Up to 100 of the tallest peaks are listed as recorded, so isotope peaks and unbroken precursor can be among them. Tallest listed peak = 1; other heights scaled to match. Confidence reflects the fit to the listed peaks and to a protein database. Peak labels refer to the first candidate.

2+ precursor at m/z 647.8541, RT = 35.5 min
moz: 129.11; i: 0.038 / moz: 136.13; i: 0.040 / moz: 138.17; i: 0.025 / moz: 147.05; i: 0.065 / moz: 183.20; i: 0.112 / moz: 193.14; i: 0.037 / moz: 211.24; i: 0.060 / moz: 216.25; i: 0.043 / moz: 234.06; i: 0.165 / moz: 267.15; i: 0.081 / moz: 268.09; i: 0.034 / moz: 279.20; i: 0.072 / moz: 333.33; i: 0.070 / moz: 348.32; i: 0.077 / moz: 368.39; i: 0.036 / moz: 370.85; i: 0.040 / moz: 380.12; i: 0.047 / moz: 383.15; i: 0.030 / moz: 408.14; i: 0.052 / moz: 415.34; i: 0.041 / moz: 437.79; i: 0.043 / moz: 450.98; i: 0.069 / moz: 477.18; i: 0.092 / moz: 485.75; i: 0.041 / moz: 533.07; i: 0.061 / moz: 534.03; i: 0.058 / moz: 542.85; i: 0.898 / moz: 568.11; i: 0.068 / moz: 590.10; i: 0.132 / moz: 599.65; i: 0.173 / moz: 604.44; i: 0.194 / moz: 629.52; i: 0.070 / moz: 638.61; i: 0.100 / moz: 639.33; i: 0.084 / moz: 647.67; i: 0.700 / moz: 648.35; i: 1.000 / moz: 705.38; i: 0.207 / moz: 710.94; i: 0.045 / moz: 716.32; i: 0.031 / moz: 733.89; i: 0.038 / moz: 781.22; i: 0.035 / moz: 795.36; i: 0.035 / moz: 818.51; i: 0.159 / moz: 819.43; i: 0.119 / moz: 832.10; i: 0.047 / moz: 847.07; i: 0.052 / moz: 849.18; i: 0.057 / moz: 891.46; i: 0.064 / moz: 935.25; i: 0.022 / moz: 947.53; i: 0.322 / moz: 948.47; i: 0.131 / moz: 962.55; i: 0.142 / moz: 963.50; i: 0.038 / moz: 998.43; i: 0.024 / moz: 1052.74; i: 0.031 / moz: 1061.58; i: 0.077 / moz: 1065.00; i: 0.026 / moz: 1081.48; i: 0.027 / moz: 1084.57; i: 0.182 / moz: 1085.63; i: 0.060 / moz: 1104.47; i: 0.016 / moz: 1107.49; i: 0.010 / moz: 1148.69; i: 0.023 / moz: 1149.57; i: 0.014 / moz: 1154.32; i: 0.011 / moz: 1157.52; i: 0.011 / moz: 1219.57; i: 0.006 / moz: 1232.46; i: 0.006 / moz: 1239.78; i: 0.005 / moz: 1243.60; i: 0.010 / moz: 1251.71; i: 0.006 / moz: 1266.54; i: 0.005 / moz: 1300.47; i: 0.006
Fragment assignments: y1 147.05 | y2 234.06 | y3 333.33 | y7 705.38 | y8 818.51 | y9 947.53 | y10 1084.57 | y10(2+) 542.85 | y11(2+) 599.65 | b2 211.24 | b3 348.32 | b4 477.18 | b8 891.46 | b9 962.55 | b10 1061.58 | b11 1148.69 | y1-H2O 129.11 | y2-H2O 216.25 | b2-H2O 193.14 | a2 183.20 | y9 iso1 948.47 | b9 iso1 963.50 | y10 iso1 1085.63 | b11 iso1 1149.57
Likeliest peptide: PIHEIATEAVSK
Estimated confidence: 0.99
Mods: none; Precursor error: +0.6 ppm; Intensity explained: 46%; Backbone bonds with an ion: 9 of 11; Protein match: Vitellogenin 4 precursor (vtg4, A0A8M1NAN4); Taxon: Danio rerio; Residues whose order the peaks leave open: A6-E8

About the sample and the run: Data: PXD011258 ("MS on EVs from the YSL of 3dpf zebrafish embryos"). Material from Danio rerio was analysed. Recorded for this sample: material: extracellular vesicles. Proteins were subjected to digestion with trypsin. Instrument and fragmentation method: LTQ Orbitrap, HCD. MS2 resolution: low (0.5 m/z tolerance).